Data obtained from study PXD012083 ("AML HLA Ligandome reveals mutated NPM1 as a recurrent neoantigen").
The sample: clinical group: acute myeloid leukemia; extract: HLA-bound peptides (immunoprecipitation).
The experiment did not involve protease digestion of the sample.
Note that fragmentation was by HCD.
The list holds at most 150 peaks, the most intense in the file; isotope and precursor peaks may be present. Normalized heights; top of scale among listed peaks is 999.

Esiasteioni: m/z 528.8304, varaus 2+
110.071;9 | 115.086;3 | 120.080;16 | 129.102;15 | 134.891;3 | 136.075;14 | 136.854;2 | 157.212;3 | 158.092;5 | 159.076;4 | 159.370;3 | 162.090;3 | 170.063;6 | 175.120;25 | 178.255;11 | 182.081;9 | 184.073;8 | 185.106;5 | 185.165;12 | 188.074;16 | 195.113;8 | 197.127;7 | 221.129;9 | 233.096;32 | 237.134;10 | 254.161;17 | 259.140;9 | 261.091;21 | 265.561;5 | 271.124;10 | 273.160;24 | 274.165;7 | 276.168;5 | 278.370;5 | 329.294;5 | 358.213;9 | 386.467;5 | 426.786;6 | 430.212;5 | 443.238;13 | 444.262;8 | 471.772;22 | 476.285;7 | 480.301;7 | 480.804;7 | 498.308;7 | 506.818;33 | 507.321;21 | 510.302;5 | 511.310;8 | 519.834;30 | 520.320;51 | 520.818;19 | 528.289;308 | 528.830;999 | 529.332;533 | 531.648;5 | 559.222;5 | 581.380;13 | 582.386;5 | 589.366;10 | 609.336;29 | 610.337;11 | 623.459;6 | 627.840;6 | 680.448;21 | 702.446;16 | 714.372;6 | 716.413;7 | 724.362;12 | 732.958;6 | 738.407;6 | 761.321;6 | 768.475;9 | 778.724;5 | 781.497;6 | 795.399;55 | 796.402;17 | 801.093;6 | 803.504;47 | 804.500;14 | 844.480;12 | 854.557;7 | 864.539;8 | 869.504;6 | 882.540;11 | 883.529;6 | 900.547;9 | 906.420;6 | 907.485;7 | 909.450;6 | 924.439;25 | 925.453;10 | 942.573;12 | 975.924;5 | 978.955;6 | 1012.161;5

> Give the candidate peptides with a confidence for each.
PRTIIVTTR, 99%

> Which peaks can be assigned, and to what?
y1-NH3 (158.092), y1 (175.120), b2-NH3 (237.134), b2 (254.161), y2-NH3 (259.140), y2 (276.168), y4 (476.285), y8++ (480.301), y8++ iso1 (480.804), precursor-H2O++ (519.834), precursor-NH3++ (520.320), precursor-NH3++ iso1 (520.818), precursor++ (528.830), precursor++ iso1 (529.332), b5 (581.380), b5 iso1 (582.386), y5 (589.366), b6 (680.448), y6 (702.446), b7 (781.497), y7 (803.504), y7 iso1 (804.500), b8-H2O (864.539), b8 (882.540), y8-NH3 (942.573)